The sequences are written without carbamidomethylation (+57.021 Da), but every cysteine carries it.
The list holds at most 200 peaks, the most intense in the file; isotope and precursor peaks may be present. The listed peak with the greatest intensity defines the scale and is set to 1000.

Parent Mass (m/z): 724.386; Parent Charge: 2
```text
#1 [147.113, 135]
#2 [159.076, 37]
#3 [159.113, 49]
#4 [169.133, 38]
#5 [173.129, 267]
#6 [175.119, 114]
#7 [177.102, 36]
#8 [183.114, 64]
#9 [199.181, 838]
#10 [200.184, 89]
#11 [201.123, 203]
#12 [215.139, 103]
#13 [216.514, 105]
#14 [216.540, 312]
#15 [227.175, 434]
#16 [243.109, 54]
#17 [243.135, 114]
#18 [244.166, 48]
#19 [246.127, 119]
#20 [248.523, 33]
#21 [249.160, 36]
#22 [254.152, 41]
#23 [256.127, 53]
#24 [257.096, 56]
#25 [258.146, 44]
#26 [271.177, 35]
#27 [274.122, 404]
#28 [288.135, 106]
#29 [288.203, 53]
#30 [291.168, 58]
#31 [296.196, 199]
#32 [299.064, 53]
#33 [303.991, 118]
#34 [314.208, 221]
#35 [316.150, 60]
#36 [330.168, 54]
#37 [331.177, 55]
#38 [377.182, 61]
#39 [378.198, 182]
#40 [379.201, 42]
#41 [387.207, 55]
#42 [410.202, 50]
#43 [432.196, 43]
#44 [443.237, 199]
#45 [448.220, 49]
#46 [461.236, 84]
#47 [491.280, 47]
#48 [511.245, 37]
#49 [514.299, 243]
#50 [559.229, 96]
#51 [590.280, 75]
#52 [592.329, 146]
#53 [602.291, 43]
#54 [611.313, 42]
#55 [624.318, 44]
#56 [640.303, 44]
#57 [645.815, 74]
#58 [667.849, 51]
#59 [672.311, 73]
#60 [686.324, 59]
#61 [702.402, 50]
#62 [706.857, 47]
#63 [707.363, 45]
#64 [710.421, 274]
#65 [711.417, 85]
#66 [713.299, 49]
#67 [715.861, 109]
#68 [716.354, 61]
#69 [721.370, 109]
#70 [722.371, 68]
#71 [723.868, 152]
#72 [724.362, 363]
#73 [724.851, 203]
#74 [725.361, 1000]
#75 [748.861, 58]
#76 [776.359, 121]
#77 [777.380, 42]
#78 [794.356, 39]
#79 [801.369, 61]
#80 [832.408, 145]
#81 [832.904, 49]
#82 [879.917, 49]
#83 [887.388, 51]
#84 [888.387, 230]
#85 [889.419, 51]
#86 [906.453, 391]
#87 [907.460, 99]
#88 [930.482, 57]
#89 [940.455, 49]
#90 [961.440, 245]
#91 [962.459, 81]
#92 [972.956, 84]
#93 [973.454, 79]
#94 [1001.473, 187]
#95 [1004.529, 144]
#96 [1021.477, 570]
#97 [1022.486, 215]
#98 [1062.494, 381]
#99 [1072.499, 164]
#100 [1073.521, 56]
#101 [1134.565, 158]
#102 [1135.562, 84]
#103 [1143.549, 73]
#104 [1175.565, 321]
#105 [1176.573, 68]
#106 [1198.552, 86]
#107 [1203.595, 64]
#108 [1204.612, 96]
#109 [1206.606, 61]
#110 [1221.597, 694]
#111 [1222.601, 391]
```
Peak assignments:
147.113  y_1 +K
291.168  y_3 +GS
378.198  y_4 +S
491.280  y_5 +L
592.329  y_6 +T
721.370  y_7 +E
906.453  y_9 +GQ
1021.477  y_10 +D
511.245  y_10²⁺
1134.565  y_11 +L
1221.597  y_12 +S
667.849  y_13²⁺ +L
227.175  b_2 +LL
314.208  b_3 +S
832.408  y_8-NH3
889.419  y_9-NH3
1203.595  y_12-H2O
602.291  y_12-H2O²⁺
296.196  b_3-H2O
940.455  b_9-NH3
199.181  a_2
258.146  internal LSG
316.150  internal SLD
200.184  a_2+i
379.201  y_4+i
722.371  y_7+i
907.460  y_9+i
1022.486  y_10+i
1135.562  y_11+i
1222.601  y_12+i
Sequence: LLSLDGQETLSGSK (99%)
Modified residues: none; Chemical formula: C61H106N16O24; Theoretical neutral mass: 1446.7566 Da; Cleavages seen: 11 of 13; Protein: Nuclear RNA export factor 3 (NXF3, G5E5Z2); Residues: 298-311; Neutral mass: 1446.757 Da; Order not fixed by the main ion series: G6-Q7, G12-S13
Apparently also in the isolation window: GTFAALSELHCDK (2+), giving b_2 159.076, b_4 377.182, b_5 448.220, y_4 559.229, y_5 672.311, b_8 777.380, y_7 888.387, y_8 1001.473, y_10 1143.549

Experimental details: The sample derives from Bos taurus. Digestion protease: trypsin. How were the spectra acquired? On Q Exactive, using HCD.